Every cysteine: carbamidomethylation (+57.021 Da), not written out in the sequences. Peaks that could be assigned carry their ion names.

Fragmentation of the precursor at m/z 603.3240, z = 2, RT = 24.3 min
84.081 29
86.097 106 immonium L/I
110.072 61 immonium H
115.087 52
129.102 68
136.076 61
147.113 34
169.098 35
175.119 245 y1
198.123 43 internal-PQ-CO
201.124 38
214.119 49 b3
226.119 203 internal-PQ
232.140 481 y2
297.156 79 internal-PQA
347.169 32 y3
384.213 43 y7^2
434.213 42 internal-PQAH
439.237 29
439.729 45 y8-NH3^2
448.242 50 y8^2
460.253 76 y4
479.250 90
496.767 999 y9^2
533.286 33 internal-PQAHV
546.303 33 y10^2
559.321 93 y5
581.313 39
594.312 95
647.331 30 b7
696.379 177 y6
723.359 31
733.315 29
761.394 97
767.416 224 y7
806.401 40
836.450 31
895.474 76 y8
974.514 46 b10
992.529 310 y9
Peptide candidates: {"GGVPQAHVLDGR": 0.99}
Theoretical neutral mass: 1204.6313 Da; Matched intensity: 82%; Bonds covered: 10 of 11; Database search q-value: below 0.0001; Source protein: Acetylglutamate kinase (argB, Q0RFA8); Protein's organism: Frankia alni; Neutral mass: 1204.633 Da

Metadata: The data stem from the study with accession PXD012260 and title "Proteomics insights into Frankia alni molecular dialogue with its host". Taxonomy: Frankia alni ACN14a. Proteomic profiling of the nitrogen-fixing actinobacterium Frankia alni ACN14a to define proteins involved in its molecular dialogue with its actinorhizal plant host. Recorded for this sample: strain: ACN14a. Enzyme used for proteolysis: trypsin. Spectra were acquired on Q Exactive.